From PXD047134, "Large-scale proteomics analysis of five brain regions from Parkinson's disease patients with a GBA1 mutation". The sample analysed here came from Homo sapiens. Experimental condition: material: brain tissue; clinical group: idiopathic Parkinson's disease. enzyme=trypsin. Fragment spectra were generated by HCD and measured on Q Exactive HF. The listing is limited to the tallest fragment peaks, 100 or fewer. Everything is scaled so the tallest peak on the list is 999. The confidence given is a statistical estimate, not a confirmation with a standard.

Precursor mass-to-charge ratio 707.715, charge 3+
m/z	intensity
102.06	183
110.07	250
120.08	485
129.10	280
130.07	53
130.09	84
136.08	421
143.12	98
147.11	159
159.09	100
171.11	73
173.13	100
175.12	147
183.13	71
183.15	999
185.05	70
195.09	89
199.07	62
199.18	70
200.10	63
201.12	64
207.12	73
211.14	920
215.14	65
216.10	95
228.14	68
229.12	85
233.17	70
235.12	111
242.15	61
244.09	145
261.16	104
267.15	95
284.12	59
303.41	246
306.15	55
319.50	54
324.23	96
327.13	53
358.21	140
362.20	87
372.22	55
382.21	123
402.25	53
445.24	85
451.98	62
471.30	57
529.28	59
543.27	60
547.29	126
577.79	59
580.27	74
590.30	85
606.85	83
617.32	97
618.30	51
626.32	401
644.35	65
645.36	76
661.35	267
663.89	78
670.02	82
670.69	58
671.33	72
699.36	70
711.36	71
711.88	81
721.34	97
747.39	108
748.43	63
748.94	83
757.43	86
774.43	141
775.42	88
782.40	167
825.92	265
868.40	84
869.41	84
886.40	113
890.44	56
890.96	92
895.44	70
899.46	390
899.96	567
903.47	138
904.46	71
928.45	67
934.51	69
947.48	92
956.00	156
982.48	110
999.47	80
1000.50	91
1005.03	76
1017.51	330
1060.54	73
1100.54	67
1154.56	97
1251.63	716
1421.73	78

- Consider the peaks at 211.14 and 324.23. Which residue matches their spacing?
  With a residue mass of 113.08, leucine or isoleucine (L/I) matches the gap of 113.09.

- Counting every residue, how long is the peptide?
  20 residues in total.

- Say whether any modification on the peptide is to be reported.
  The answer is no.

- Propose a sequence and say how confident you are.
  IPIFSAAGLPHNEIAAQICR
Certainty: 0.99
Other candidates: nothing close

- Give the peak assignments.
  * 102.06 = Imm-E
* 110.07 = Imm-H
* 120.08 = Imm-F
* 143.12 = int. GL-CO
* 171.11 = int. GL
* 175.12 = y1
* 183.15 = a2
* 200.10 = int. AQ
* 207.12 = int. PH-CO
* 211.14 = b2
* 216.10 = int. NE-CO
* 235.12 = int. PH
* 242.15 = int. QI
* 244.09 = int. NE
* 306.15 = int. FSA
* 324.23 = b3
* 358.21 = int. PIF
* 445.24 = int. PIFS
* 471.30 = b4
* 577.79 = y10(2+)
* 590.30 = y5
* 617.32 = y11-H2O(2+)
* 626.32 = y11(2+)
* 661.35 = y6
* 670.02 = y19(3+)
* 711.36 = y13(2+)
* 757.43 = b8
* 774.43 = y7
* 782.40 = y15(2+)
* 825.92 = y16(2+)
* 890.44 = y17-H2O(2+)
* 890.96 = y17-NH3(2+)
* 899.46 = y17(2+)
* 899.96 = y17(2+) isotope
* 903.47 = y8
* 947.48 = y18-NH3(2+)
* 956.00 = y18(2+)
* 1000.50 = y9-NH3
* 1017.51 = y9
* 1154.56 = y10
* 1251.63 = y11
* 1421.73 = y13